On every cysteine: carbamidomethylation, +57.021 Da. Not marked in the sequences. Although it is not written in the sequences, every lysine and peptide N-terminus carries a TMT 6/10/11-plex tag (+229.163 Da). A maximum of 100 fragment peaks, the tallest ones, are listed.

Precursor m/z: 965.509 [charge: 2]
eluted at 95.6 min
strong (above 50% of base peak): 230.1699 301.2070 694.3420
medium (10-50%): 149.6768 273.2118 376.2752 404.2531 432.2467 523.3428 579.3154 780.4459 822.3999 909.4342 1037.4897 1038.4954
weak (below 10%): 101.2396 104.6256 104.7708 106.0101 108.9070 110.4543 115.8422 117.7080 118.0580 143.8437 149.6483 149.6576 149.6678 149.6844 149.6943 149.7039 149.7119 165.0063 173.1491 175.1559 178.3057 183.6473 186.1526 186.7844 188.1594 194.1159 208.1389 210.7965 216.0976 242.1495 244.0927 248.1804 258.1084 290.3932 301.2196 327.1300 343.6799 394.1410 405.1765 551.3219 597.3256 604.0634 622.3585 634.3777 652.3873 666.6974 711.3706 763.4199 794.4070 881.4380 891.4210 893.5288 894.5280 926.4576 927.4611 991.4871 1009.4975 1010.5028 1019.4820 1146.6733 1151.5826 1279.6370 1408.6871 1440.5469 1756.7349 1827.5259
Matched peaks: 216.0976 [internal QS]; 230.1699 [cleaved tag]; 242.1495 [internal QI]; 244.0927 [internal DQ]; 258.1084 [internal QE]; 273.2118 [a1]; 301.2070 [b1]; 376.2752 [y1]; 394.1410 [internal MFD]; 404.2531 [a2]; 405.1765 [internal QEF]; 432.2467 [b2]; 523.3428 [y2]; 551.3219 [a3]; 579.3154 [b3]; 634.3777 [y3-H2O]; 652.3873 [y3]; 694.3420 [b4]; 763.4199 [y4-NH3]; 780.4459 [y4]; 794.4070 [a5]; 822.3999 [b5]; 881.4380 [a6]; 891.4210 [b6-H2O]; 893.5288 [y5]; 894.5280 [y5 isotope]; 909.4342 [b6]; 1009.4975 [a7]; 1010.5028 [a7 isotope]; 1019.4820 [b7-H2O]; 1037.4897 [b7]; 1038.4954 [b7 isotope]
Candidate: AMFDQSQIQEFK (99%)
Bond coverage: 11 of 11
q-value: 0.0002
Stretches of unproven order: none

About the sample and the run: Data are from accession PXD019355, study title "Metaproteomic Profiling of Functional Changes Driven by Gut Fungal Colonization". The biological source of the sample is Mus musculus. Jejunal tissue lysed by bead-beating, trypsin digested, TMT 6-plex labelled, C18 nanoLC 120 min gradient, Orbitrap Fusion Lumos with MS2 and MS3 (SPS) acquisition. Recorded for this sample: material: jejunal tissue. The digesting enzyme was trypsin. The instrument was Orbitrap Fusion Lumos, and the fragmentation method was HCD.